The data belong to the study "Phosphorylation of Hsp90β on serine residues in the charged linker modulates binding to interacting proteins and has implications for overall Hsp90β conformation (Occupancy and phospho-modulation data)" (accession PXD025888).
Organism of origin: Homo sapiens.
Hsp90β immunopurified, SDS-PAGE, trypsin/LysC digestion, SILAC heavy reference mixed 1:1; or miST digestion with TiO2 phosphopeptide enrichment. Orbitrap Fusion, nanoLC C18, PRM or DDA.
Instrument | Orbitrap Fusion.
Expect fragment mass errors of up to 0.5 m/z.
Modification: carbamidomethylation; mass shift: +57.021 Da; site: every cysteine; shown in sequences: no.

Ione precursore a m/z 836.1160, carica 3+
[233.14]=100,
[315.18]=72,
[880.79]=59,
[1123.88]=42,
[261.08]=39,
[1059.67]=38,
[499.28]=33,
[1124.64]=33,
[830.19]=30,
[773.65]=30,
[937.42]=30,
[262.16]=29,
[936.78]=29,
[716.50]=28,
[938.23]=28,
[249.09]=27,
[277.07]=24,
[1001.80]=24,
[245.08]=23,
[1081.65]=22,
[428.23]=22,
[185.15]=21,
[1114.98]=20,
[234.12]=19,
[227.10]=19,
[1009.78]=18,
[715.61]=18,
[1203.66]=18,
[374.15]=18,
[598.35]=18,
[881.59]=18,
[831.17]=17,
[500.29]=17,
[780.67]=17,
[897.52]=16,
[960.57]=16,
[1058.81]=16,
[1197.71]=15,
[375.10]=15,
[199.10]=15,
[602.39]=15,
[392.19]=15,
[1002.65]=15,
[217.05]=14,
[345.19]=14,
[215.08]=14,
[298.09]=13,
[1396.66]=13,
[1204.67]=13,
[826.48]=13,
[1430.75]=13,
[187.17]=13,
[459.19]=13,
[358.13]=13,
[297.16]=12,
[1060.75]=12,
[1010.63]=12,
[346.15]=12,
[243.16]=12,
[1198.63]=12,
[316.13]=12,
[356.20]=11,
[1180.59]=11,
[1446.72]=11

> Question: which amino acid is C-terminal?
Lysine, K.

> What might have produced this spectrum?
  LFEDELTLDNLTR[Label:13C(6)15N(4)]PQLVALCK[Label:13C(6)15N(2)], probability 99%

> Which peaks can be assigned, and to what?
a2 = 233.14, b2-H2O = 243.16, b2 = 261.08, y2-H2O = 297.16, y2-NH3 = 298.09, y2 = 315.18, y6++ = 356.20, y3 = 428.23, y4 = 499.28, y5 = 598.35, y10++ = 602.39, y13++ = 773.65, y15++ = 880.79, y16++ = 937.42, y17++ = 1001.80, y19++ = 1123.88, y10 = 1203.66, y10 iso1 = 1204.67, y12 = 1430.75

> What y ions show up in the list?
y2, y3, y4, y5, y6, y10, y12, y13, y15, y16, y17 and y19.

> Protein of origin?
Mitochondrial proton/calcium exchanger protein (LETM1, O95202), residues 311 to 331.